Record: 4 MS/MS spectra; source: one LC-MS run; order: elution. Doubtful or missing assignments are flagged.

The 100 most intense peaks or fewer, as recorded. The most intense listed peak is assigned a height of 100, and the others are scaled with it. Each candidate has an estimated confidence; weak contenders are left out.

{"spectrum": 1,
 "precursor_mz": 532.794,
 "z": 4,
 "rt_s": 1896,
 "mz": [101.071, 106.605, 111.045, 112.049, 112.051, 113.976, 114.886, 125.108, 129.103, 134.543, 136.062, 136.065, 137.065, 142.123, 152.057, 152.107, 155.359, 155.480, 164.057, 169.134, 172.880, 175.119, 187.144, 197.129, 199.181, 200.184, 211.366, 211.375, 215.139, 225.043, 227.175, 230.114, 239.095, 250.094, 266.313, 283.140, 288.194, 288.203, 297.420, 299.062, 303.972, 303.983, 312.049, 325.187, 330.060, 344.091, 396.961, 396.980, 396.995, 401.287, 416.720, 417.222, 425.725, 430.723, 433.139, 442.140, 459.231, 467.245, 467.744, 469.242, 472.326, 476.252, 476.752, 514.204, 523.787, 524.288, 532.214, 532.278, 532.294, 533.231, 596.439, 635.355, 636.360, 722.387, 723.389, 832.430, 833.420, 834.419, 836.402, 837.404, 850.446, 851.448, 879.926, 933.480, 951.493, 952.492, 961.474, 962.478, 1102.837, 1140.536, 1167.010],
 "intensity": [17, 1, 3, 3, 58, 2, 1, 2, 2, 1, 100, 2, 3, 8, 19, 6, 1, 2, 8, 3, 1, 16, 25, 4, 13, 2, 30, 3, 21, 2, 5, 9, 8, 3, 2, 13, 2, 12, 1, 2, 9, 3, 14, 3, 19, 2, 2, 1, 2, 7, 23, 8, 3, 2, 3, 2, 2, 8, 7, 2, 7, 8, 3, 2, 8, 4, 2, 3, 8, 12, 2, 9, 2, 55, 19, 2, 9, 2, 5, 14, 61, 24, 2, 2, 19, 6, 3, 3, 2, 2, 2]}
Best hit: no peptide assigned

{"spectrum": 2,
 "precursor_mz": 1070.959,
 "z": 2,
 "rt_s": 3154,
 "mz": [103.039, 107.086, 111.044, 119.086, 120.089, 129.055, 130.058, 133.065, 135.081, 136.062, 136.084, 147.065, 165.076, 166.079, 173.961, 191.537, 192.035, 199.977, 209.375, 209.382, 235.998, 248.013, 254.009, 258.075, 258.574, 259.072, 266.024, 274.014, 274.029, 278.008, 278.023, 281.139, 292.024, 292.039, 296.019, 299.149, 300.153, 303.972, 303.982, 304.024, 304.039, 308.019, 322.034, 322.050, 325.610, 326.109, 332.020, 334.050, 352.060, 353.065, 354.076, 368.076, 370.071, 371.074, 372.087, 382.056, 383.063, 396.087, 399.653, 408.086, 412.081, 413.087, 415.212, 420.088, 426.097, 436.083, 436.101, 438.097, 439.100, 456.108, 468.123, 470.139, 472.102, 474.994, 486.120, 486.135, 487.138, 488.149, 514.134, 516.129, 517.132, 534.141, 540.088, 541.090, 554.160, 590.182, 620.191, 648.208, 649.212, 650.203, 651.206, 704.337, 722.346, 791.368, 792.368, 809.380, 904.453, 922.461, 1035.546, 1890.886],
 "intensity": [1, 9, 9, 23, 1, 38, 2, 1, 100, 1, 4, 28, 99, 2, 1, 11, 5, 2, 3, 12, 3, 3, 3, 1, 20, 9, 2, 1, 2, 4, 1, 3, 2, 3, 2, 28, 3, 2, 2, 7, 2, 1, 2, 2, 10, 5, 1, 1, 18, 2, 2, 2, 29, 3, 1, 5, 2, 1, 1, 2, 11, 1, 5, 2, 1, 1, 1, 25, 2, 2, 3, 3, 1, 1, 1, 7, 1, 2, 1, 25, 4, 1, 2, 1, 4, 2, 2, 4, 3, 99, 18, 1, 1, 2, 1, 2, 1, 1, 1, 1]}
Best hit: unidentified

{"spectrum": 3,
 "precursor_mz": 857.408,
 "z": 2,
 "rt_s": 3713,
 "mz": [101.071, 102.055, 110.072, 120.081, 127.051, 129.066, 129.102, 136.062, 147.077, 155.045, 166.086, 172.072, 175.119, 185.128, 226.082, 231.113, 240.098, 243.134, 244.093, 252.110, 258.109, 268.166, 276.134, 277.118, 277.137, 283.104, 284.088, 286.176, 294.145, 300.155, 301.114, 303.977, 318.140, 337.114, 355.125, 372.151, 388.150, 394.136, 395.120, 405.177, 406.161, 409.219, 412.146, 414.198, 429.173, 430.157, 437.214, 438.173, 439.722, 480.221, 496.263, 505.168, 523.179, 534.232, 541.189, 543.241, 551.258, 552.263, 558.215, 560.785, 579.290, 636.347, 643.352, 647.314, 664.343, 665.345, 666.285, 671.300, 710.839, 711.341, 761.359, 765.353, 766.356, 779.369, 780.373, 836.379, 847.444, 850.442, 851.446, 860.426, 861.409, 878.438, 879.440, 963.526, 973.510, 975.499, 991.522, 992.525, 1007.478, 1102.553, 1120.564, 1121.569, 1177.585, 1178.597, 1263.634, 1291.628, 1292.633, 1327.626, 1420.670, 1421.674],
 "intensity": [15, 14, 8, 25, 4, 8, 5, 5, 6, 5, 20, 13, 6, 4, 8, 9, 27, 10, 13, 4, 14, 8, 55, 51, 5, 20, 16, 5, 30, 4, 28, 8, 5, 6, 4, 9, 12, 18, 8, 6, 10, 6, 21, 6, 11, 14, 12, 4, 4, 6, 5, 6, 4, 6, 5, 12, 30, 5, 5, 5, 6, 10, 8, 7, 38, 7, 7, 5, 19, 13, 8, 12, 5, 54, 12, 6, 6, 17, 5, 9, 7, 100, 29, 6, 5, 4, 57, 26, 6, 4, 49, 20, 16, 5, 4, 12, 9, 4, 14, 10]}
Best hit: unassigned

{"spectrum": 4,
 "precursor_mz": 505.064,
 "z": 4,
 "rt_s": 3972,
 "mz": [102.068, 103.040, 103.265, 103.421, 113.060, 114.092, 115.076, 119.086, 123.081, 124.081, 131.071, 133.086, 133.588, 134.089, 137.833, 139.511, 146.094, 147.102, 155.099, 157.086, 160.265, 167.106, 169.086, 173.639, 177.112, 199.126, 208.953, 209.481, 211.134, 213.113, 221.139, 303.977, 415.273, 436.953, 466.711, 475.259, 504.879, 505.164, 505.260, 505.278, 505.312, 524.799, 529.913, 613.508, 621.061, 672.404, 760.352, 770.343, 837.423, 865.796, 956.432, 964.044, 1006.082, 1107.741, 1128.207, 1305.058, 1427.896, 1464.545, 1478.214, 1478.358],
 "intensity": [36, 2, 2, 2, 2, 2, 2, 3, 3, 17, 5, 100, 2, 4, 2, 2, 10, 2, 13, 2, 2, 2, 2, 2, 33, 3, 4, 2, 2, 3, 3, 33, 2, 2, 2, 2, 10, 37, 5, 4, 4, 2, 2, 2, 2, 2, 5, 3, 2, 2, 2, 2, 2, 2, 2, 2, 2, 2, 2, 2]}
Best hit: unassigned

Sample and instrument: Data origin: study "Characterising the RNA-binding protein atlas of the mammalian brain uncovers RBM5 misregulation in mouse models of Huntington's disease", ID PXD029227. Derived from Mus musculus. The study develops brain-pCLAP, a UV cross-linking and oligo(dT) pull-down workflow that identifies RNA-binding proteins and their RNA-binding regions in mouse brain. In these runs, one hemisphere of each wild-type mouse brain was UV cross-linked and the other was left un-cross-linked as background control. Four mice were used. Conditions of this sample: material: brain hemisphere dissociated cells; genotype: wild type (R6/2 littermate); treatment: not cross-linked; extract: oligo(dT) pull-down of RNA-bound peptides; method: Q Exactive HF, C18 nanoLC, DDA. Protein digestion was performed with trypsin. Fragmentation by HCD.